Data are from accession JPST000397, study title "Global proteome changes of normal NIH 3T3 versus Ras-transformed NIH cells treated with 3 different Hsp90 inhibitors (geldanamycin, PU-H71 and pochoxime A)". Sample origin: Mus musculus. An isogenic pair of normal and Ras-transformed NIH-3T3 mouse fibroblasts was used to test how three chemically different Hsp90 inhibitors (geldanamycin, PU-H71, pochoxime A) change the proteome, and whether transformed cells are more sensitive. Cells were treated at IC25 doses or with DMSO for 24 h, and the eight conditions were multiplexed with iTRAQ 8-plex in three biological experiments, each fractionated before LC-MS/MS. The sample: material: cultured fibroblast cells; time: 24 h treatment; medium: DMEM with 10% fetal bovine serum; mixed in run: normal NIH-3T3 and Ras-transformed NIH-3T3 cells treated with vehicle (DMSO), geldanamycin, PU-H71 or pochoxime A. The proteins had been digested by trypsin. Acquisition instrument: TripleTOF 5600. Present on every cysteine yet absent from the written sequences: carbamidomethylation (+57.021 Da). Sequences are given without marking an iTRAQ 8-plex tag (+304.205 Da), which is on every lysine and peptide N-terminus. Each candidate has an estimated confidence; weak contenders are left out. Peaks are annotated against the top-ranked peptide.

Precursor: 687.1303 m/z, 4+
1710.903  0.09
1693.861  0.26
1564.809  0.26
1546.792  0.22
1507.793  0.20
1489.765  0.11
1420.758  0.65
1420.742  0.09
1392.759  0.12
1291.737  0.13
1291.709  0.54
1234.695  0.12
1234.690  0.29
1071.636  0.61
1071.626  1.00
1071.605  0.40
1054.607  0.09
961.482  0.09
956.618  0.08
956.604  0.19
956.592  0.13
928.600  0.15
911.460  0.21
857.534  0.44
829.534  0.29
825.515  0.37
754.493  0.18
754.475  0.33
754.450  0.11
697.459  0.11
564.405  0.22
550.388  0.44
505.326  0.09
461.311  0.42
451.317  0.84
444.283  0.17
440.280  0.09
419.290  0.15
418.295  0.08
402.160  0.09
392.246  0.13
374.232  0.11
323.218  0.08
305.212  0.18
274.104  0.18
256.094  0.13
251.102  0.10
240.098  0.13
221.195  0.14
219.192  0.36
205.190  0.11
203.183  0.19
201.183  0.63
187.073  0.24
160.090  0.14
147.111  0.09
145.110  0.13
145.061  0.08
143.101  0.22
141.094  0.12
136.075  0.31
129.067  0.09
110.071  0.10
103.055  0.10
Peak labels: 129.067 is internal AG; 136.075 is imm. Y; 145.061 is internal SG; 187.073 is internal GE; 256.094 is internal GES-H2O; 274.104 is internal GES; 305.212 is whole tag; 402.160 is internal SGEQ; 451.317 is y1; 461.311 is b1; 550.388 is y2; 697.459 is y3; 754.475 is y4; 825.515 is y5; 829.534 is a4; 857.534 is b4; 911.460 is b13++; 928.600 is a5; 956.604 is b5; 1054.607 is b6-NH3; 1071.626 is b6; 1234.690 is b7; 1291.709 is b8; 1392.759 is a9; 1420.758 is b9; 1489.765 is b10-H2O; 1507.793 is b10; 1546.792 is b11-H2O; 1564.809 is b11; 1693.861 is b12
Sequence: RPWLVDYGESGEQVAGFVK
Certainty: 0.99
Modifications: only the fixed ones
Chemical formula: C112[13C]14H193N31[15N]2O35
Monoisotopic mass: 2744.4747 Da
Mass error: +6.3 ppm
Explained intensity: 61%
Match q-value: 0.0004
Source protein: Lysosomal protective protein (Ctsa, P16675)
Species: Mus musculus
Observed mass: 2744.492 Da
Residues whose order the peaks leave open: P2-L4